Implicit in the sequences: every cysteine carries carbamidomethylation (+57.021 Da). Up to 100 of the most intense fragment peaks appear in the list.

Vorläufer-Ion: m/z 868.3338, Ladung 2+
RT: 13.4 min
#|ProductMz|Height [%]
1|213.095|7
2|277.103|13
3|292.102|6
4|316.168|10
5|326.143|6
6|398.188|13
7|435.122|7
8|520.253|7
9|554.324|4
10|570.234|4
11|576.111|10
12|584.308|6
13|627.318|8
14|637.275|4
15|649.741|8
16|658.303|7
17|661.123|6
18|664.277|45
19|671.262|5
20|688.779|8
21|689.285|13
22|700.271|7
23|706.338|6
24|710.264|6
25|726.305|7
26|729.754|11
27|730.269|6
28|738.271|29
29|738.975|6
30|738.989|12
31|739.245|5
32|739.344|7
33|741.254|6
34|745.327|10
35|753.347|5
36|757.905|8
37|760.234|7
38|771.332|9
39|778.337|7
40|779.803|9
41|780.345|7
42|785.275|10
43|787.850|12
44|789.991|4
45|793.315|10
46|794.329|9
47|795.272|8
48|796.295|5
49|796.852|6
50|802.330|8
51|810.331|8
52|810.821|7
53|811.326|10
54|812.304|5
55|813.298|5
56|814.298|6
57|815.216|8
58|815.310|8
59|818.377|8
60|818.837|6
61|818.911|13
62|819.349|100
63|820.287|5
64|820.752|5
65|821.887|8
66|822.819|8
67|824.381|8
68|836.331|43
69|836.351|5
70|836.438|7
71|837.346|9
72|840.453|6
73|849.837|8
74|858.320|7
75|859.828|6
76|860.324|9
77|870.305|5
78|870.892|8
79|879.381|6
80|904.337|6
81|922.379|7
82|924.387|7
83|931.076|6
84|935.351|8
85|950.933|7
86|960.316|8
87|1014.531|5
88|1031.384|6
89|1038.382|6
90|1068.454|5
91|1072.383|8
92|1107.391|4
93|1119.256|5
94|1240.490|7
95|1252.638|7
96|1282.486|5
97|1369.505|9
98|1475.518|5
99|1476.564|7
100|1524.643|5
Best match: LM[+15.9949]HGDEDEEPQS[+79.9663]PR
Confidence in the match: 70%
Next best: something unlisted - 30%
Precursor neutral mass: 1734.653 Da
Peak annotations: y5 (664.277), y6 (793.315), y7 (922.379), y12 (1475.518), y12++ (738.271), b3 (398.188), b5 (570.234), b7 (814.298), b9 (1072.383), y7-H3PO4 (824.381), y7-H2O (904.337), y9-H3PO4 (1068.454), y11-H3PO4 (1240.490), y12-H3PO4++ (689.285), y12-NH3++ (729.754), b7-H2O (796.295), precursor-H3PO4++ (819.349), precursor-CH4SO++ (836.331), precursor-NH3++ (859.828), precursor-NH3++ isotope (860.324)

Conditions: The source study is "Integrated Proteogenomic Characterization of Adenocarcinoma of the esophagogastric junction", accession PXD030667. Origin (species): Homo sapiens. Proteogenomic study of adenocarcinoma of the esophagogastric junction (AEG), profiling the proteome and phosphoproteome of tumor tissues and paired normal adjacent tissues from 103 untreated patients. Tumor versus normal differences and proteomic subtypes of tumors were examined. Proteins were digested with trypsin. Recorded on autoflex.